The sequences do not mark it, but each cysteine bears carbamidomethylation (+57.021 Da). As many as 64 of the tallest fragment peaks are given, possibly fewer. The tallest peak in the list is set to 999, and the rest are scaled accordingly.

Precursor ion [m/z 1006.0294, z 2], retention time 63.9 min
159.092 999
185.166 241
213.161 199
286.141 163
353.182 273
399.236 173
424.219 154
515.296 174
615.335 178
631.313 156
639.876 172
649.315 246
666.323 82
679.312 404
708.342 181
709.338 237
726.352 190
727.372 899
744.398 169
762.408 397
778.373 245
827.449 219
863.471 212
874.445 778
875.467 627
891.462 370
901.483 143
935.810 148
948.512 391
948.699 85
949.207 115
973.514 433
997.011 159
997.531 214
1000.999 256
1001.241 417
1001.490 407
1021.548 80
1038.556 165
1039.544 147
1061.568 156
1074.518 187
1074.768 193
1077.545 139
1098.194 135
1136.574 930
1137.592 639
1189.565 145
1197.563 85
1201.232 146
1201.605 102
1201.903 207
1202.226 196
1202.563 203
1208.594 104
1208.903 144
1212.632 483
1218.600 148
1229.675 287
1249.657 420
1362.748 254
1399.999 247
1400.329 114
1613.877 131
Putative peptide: LGDLSYLIYVFPDRPKD
Est. probability: 99%
Precursor mass error: -1.0 ppm
Explained intensity: 36%
Bond coverage: 9 of 16
Protein match: Signal transducer and activator of transcription 5A (STAT5A, P42229)
Protein positions: 660-676
Measured neutral mass: 2010.044 Da
Stretches of unproven order: L1-D3, L4-Y6, P12-D13, R14-P15, K16-D17
Peak labels: 286.141 = b3 | 515.296 = y4 | 631.313 = b6-H2O | 649.315 = b6 | 727.372 = y6 | 744.398 = b7-H2O | 762.408 = b7 | 863.471 = y14 2+ | 874.445 = y7 | 875.467 = b15 2+ | 973.514 = y8 | 997.531 = precursor-NH3 2+ | 1038.556 = b9 | 1136.574 = y9 | 1249.657 = y10 | 1362.748 = y11

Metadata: The sample analysed here came from Homo sapiens. The fragments were produced by HCD.